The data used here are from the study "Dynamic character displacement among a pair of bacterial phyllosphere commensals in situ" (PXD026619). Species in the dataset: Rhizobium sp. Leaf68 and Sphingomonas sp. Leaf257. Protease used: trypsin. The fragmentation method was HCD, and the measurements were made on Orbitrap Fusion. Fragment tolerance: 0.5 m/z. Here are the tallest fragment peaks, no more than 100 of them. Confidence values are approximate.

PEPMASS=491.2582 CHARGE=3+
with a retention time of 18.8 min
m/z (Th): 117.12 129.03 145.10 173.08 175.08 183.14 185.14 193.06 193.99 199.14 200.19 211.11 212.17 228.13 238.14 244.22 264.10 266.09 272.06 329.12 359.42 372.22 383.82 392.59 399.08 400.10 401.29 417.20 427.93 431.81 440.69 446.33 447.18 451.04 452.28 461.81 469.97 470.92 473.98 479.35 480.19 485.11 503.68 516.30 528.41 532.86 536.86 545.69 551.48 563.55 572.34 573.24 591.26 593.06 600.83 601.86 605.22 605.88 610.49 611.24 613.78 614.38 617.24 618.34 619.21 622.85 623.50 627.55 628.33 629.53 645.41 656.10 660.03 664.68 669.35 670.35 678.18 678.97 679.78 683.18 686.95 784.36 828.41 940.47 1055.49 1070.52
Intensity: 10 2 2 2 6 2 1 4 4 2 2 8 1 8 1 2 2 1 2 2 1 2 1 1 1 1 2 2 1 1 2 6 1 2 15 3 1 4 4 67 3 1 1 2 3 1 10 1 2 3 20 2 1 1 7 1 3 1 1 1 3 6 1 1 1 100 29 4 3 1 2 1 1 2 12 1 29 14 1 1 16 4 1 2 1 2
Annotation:
175.08  y(1)
145.10  y(2)(2+)
516.30  y(4)
645.41  y(5)
401.29  y(6)(2+)
479.35  y(8)(2+)
536.86  y(9)(2+)
622.85  y(11)(2+)
686.95  y(12)(2+)
228.13  b(2)
784.36  y(6)-NH3
613.78  y(11)-H2O(2+)
452.28  y(12)-H2O(3+)
211.11  b(2)-NH3
200.19  a(2)
372.22  a(4)
572.34  b(6) or y(10)(2+)
678.18  y(12)-H2O(2+) or y(12)-NH3(2+)
Peptide matches:
1. VQTADGVREVQNR [high, 99%]
Mass error: -0.8 ppm; Explained intensity: 61%; Bond coverage: 9 of 12; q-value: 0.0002